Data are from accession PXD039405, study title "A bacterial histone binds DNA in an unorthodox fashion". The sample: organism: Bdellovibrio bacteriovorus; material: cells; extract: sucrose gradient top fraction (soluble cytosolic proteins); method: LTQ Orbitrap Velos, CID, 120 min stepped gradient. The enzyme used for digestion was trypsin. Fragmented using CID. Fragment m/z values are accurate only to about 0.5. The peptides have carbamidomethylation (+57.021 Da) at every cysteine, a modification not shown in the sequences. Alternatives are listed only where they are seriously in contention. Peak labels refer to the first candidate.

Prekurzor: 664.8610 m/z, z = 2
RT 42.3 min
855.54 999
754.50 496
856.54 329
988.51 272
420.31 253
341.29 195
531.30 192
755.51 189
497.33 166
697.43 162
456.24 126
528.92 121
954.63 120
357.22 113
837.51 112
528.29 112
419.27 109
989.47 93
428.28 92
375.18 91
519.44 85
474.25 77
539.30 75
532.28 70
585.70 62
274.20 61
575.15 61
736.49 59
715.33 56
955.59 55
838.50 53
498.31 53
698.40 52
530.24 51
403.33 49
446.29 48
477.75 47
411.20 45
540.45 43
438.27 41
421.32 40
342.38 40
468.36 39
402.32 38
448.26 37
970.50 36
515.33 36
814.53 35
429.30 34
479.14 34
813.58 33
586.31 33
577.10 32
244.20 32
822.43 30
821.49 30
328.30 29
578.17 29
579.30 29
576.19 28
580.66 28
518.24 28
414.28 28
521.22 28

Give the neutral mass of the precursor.
Applying (m/z − 1.00728) × 2 yields 1327.707 Da.

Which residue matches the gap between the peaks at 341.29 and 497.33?
The gap equals 156.04 and corresponds to arginine (R), which has a residue mass of 156.10.

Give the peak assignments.
y8 = 855.54, y7 = 754.50, y8 13C = 856.54, b10 = 988.51, y3 = 341.29, y7 13C = 755.51, y4 = 497.33, y6 = 697.43, b5-H2O = 456.24, y9 = 954.63, b4-H2O = 357.22, y8-H2O = 837.51, y10^2+ = 528.29, y8-H2O^2+ = 419.27, b10 13C = 989.47, y8^2+ = 428.28, b4 = 375.18, y10-H2O^2+ = 519.44, b5 = 474.25, b3 = 274.20, y7-H2O = 736.49, b8-H2O = 715.33, y9 13C = 955.59, y4 13C = 498.31, y6 13C = 698.40, a5 = 446.29, b10-H2O = 970.50, y2 = 244.20

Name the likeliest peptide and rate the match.
TGDTVTGTVRPPK (prob. 99%)